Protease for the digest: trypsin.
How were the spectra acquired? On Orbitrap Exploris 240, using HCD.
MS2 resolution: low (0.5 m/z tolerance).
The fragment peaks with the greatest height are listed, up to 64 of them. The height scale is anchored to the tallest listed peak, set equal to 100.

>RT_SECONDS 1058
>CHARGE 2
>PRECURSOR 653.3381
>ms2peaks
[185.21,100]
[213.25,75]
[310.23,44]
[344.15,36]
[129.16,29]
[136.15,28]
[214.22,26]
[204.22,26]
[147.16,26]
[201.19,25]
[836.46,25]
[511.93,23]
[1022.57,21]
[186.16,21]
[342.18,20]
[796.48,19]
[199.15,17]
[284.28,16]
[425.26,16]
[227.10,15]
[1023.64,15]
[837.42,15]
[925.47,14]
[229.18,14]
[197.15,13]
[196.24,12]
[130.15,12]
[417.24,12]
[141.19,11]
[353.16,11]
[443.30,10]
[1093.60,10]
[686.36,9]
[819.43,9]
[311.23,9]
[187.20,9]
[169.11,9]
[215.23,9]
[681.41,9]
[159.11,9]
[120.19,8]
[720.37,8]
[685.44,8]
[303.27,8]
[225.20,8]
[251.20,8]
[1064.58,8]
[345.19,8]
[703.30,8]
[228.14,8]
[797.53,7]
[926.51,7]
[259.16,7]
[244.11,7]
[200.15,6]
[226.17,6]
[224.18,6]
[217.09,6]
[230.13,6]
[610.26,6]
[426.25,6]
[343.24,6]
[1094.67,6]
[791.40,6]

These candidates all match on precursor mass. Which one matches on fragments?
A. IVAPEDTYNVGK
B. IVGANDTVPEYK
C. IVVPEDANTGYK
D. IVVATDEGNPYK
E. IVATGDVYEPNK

(A)

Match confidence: 99%
Assigned peaks: 129.16 [y1-H2O] | 136.15 [immonium Y] | 147.16 [y1] | 185.21 [a2] | 204.22 [y2] | 213.25 [b2] | 284.28 [b3] | 303.27 [y3] | 417.24 [y4] | 511.93 [y9²⁺] | 681.41 [y6] | 796.48 [y7] | 797.53 [y7 isotope] | 925.47 [y8] | 926.51 [y8 isotope] | 1022.57 [y9] | 1023.64 [y9 isotope] | 1093.60 [y10] | 1094.67 [y10 isotope]